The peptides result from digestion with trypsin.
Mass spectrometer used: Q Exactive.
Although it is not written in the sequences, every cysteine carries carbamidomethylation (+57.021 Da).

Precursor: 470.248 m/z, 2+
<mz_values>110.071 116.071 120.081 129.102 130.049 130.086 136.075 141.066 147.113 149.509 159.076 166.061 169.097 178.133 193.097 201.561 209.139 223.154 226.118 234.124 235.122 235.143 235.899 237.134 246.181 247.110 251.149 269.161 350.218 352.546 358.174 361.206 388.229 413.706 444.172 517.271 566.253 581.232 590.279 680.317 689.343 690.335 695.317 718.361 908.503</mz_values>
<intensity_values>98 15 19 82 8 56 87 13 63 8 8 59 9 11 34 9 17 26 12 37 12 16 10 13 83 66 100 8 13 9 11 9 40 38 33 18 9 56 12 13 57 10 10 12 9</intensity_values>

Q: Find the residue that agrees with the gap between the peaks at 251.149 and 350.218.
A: The gap comes to 99.069. The residue that fits is valine (V), residue mass 99.068.

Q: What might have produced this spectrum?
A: LHVNDDVK
Assignment confidence: firm
Other contenders: nothing close

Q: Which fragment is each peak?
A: y(1) = 147.113, y(2) = 246.181, y(3) = 361.206, y(5) = 590.279, y(6) = 689.343, y(7)^2 = 413.706, b(2) = 251.149, b(3) = 350.218, y(1)-H2O = 129.102, y(1)-NH3 = 130.086, a(2) = 223.154, int(HV-CO) = 209.139, int(HV) = 237.134, int(VNDD) = 444.172, immonium H = 110.071

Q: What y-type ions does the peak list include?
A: y1, y2, y3, y5, y6 and y7.

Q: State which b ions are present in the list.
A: b2 and b3.

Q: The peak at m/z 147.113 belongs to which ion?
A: The ion y(1) gives the peak at m/z 147.113; it corresponds to the last residue (K), charge 1+.

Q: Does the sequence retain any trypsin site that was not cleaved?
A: Zero missed sites.